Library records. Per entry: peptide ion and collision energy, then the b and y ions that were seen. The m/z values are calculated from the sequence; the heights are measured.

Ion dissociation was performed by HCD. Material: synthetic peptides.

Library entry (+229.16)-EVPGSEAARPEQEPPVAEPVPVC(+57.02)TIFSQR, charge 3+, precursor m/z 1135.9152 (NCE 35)
(175.12,162) (y(1))
(359.21,1000) (b(1))
(390.21,54) (y(3))
(458.28,784) (b(2))
(537.28,54) (y(4))
(554.28,54) (y(9)++)
(563.81,135) (b(9)++)
(612.36,27) (b(4))
(650.36,27) (y(5))
(676.85,108) (b(11)++)
(699.39,27) (b(5))
(740.88,54) (b(12)++)
(751.41,54) (y(6))
(805.40,378) (b(13)++)
(828.43,108) (b(6))
(853.93,108) (b(14)++)
(898.97,54) (y(16)++)
(899.47,162) (b(7))
(902.46,27) (b(15)++)
(911.44,108) (y(7))
(951.99,135) (b(16)++)
(970.50,54) (b(8))
(987.51,135) (b(17)++)
(1010.51,27) (y(8))
(1052.03,243) (b(18)++)
(1100.56,81) (b(19)++)
(1107.56,378) (y(9))
(1150.09,135) (b(20)++)
(1206.63,27) (y(10))
(1289.66,27) (y(23)++)
(1303.68,459) (y(11))
(1432.73,81) (y(12))
(1474.73,270) (y(27)++)
(1503.76,108) (y(13))
(1524.27,54) (y(28)++)
(1602.83,27) (y(14))
(1609.80,81) (b(13))
(1699.88,54) (y(15))
(1796.94,297) (y(16))

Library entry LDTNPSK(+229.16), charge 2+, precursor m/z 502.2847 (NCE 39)
(229.12,180) (b(2))
(330.17,50) (b(3))
(376.28,210) (y(1))
(463.31,210) (y(2))
(560.36,1000) (y(3))
(674.40,60) (y(4))
(775.45,20) (y(5))

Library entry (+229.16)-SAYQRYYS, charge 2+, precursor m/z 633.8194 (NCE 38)
(106.05,20) (y(1))
(269.11,280) (y(2))
(317.20,460) (b(1))
(388.24,520) (b(2))
(418.23,1000) (b(5)++)
(499.77,250) (b(6)++)
(551.30,900) (b(3))
(581.30,350) (b(7)++)
(588.28,70) (y(4))
(679.36,400) (b(4))
(716.34,60) (y(5))
(879.40,130) (y(6))
(950.44,230) (y(7))

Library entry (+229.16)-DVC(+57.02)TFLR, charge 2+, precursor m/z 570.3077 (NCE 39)
(175.12,1000) (y(1))
(288.20,70) (y(2))
(345.20,360) (b(1))
(435.27,50) (y(3))
(444.27,150) (b(2))
(536.32,40) (y(4))
(604.30,170) (b(3))
(696.35,60) (y(5))
(705.34,300) (b(4))
(795.42,280) (y(6))
(852.41,220) (b(5))
(965.50,70) (b(6))

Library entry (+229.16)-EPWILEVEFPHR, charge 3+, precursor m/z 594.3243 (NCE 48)
(175.12,510) (y(1))
(205.12,50) (y(3)++)
(312.18,80) (y(2))
(359.21,1000) (b(1))
(409.23,330) (y(3))
(456.27,490) (b(2))
(556.30,260) (y(4))
(642.34,690) (b(3))
(685.34,120) (y(5))
(755.43,260) (b(4))
(784.41,100) (y(6))
(868.51,40) (b(5))
(913.45,70) (y(7))
(997.56,20) (b(6))
(1026.54,40) (y(8))

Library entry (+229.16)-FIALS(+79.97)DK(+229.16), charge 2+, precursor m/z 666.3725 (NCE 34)
(376.28,1000) (y(1))
(377.24,590) (b(1))
(490.32,480) (b(2))
(491.30,230) (y(2))
(561.36,370) (b(3))
(674.44,180) (b(4))
(955.51,30) (y(6))

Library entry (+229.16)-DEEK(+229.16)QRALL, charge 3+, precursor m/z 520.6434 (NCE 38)
(132.10,200) (y(1))
(245.19,200) (y(2))
(316.22,20) (y(3))
(345.20,450) (b(1))
(472.32,70) (y(4))
(474.24,340) (b(2))
(479.32,290) (y(6)++)
(480.77,1000) (b(4)++)
(543.85,240) (y(7)++)
(544.80,380) (b(5)++)
(603.28,220) (b(3))
(608.37,620) (y(8)++)
(622.85,90) (b(6)++)
(658.37,40) (b(7)++)

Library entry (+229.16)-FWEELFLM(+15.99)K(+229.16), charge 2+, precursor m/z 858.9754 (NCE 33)
(376.28,500) (y(1))
(377.24,1000) (b(1))
(523.31,240) (y(2))
(563.32,330) (b(2))
(636.40,180) (y(3))
(692.36,460) (b(3))
(783.46,220) (y(4))
(821.40,680) (b(4))
(896.55,140) (y(5))
(934.49,460) (b(5))
(1025.59,90) (y(6))
(1081.56,380) (b(6))
(1154.63,80) (y(7))
(1194.64,250) (b(7))
(1340.71,110) (y(8))
(1341.68,80) (b(8))

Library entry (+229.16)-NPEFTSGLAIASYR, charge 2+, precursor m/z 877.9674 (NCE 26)
(175.12,130) (y(1))
(338.18,10) (y(2))
(344.21,1000) (b(1))
(425.21,20) (y(3))
(441.27,20) (b(2))
(496.25,40) (y(4))
(570.31,150) (b(3))
(609.34,20) (y(5))
(680.37,40) (y(6))
(706.36,40) (y(13)++)
(717.38,90) (b(4))
(793.46,20) (y(7))
(818.42,60) (b(5))
(850.48,70) (y(8))
(905.46,30) (b(6))
(937.51,70) (y(9))
(962.48,40) (b(7))
(1038.56,90) (y(10))
(1075.56,60) (b(8))
(1146.60,60) (b(9))
(1185.63,110) (y(11))
(1259.68,60) (b(10))
(1314.67,20) (y(12))
(1330.72,30) (b(11))
(1411.72,540) (y(13))
(1417.75,20) (b(12))

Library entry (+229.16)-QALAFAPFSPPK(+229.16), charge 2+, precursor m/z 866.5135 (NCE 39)
(358.23,780) (b(1))
(376.28,720) (y(1))
(429.27,930) (b(2))
(473.33,550) (y(2))
(542.35,850) (b(3))
(570.38,710) (y(3))
(613.39,1000) (b(4))
(657.41,220) (y(4))
(760.46,560) (b(5))
(804.48,30) (y(5))
(831.49,320) (b(6))
(901.53,140) (y(6))
(972.57,30) (y(7))
(1075.61,20) (b(8))
(1162.65,20) (b(9))

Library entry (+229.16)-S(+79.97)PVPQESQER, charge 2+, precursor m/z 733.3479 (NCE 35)
(175.12,280) (y(1))
(304.16,40) (y(2))
(397.17,1000) (b(1))
(432.22,20) (y(3))
(437.21,100) (y(7)++)
(519.25,230) (y(4))
(593.29,380) (b(3))
(648.29,50) (y(5))
(776.35,20) (y(6))
(818.40,20) (b(5))
(873.41,630) (y(7))
(947.44,40) (b(6))
(972.47,30) (y(8))
(1034.48,10) (b(7))
(1069.53,920) (y(9))
(1162.53,10) (b(8))
(1291.58,20) (b(9))